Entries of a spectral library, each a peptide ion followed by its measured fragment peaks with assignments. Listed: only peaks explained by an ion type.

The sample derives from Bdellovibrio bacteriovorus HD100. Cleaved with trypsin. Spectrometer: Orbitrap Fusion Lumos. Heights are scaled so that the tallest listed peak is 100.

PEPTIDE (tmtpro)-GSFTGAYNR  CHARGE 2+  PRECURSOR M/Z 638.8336
[
988.508, int 26 "b7"
915.431, int 14 "y8"
828.398, int 16 "y7"
825.442, int 100 "b6"
797.446, int 19 "a6"
754.406, int 49 "b5"
697.383, int 20 "b4"
681.329, int 15 "y6"
664.305, int 12 "y6-17"
629.826, int 23 "precursor-18^2"
596.336, int 22 "b3"
580.283, int 21 "y5"
452.222, int 11 "y3"
449.267, int 23 "b2"
435.198, int 19 "y3-17"
362.237, int 11 "b1"
305.216, int 16 "intact tag"
289.161, int 10 "y2"
272.135, int 31 "y2-17"
175.119, int 49 "y1"
136.076, int 39 "immonium Y"
]
Estimated confidence: 99%

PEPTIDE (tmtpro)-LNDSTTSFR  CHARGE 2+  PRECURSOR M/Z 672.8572
[
1023.521, int 5 "b7"
1005.517, int 8 "b7-18"
936.495, int 7 "b6"
927.415, int 21 "y8"
918.481, int 6 "b6-18"
910.383, int 5 "y8-17"
835.448, int 12 "b5"
817.435, int 6 "b5-18"
813.366, int 7 "y7"
796.349, int 3 "y7-17"
734.398, int 12 "b4"
716.389, int 3 "b4-18"
698.345, int 100 "y6"
680.334, int 8 "y6-18"
664.341, int 10 "precursor-17^2"
663.851, int 12 "precursor-18^2"
647.367, int 40 "b3"
532.340, int 7 "b2"
510.266, int 5 "y4"
418.298, int 14 "b1"
409.219, int 10 "y3"
392.191, int 5 "y3-17"
390.301, int 10 "a1"
322.186, int 6 "y2"
305.213, int 10 "intact tag"
305.161, int 12 "y2-17"
]
Estimated confidence: 99%

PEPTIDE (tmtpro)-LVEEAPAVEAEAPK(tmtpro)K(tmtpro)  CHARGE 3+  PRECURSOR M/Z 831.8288
[
1647.985, int 13 "y10"
1550.949, int 2 "y9"
1514.807, int 7 "b12 13C"
1513.798, int 7 "b12"
1480.904, int 3 "y8 13C"
1479.900, int 3 "y8"
1443.770, int 10 "b11 13C"
1442.765, int 8 "b11"
1380.829, int 12 "y7"
1313.722, int 3 "b10"
1251.788, int 10 "y6"
1242.685, int 9 "b9"
1180.754, int 10 "y5"
1113.644, int 13 "b8"
1051.708, int 21 "y4"
1039.095, int 5 "y14^2 13C"
1038.593, int 4 "y14^2"
1022.589, int 5 "b14^2 13C"
1022.078, int 3 "b14^2"
1014.576, int 19 "b7"
989.057, int 2 "y13^2"
980.673, int 64 "y3"
943.541, int 3 "b6"
846.486, int 100 "b5"
775.450, int 45 "b4"
747.455, int 5 "a4"
740.953, int 5 "y8^2 13C"
740.455, int 5 "y8^2"
690.917, int 9 "y7^2"
646.408, int 21 "b3"
626.399, int 14 "y6^2"
597.285, int 6 "internal-PAVEAE"
590.876, int 7 "y5^2"
530.362, int 5 "internal-PK(tmtpro)"
526.358, int 28 "y4^2"
517.365, int 29 "b2"
490.840, int 42 "y3^2"
489.370, int 4 "a2"
468.243, int 7 "internal-PAVEA"
451.319, int 17 "y1"
418.298, int 44 "b1"
397.206, int 11 "internal-PAVE"
390.302, int 13 "a1"
358.161, int 3 "internal-VEE"
330.129, int 3 "internal-EEA"
305.214, int 14 "intact tag"
268.164, int 7 "internal-PAV"
229.117, int 4 "internal-VE"
201.086, int 3 "internal-EA"
]
Estimated confidence: 99%